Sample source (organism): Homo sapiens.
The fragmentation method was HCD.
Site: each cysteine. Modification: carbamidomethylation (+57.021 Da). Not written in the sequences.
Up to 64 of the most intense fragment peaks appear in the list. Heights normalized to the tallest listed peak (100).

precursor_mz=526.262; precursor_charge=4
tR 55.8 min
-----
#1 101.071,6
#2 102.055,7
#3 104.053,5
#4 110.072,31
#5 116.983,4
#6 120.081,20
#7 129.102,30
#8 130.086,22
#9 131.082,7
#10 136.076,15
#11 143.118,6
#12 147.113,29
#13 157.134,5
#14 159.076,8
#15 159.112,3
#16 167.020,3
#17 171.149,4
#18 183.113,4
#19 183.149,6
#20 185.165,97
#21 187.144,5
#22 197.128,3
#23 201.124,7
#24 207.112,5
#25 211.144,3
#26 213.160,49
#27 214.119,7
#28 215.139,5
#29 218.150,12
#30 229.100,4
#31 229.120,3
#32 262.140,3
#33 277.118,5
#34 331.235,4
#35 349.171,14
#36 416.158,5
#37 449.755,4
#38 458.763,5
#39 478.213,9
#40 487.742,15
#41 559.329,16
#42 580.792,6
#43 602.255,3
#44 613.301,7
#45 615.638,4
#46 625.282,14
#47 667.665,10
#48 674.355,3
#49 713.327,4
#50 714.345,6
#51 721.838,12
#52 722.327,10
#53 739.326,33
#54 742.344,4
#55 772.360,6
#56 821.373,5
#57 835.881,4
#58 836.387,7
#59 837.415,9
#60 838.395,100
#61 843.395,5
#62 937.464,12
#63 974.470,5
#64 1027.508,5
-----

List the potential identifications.
TGVRQGDEVSVHYDPMIAK
How sure: 0.99

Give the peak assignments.
mz,ion
101.071,Imm-Q
102.055,Imm-E
104.053,Imm-M
110.072,Imm-H
129.102,y1-18
130.086,y1-17
131.082,a2
136.076,Imm-Y
147.113,y1
159.076,b2
201.124,y2-17
218.150,y2
331.235,y3
416.158,internal HYD
487.742,y8^2+
559.329,y5
580.792,y10^2+
615.638,y16^3+
667.665,y18^3+
674.355,y6
772.360,b14^2+
836.387,y15-17^2+
837.415,y7
843.395,b8
974.470,y8

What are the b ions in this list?
b2, b8 and b14.

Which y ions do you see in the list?
y1, y2, y3, y5, y6, y7, y8, y10, y16 and y18.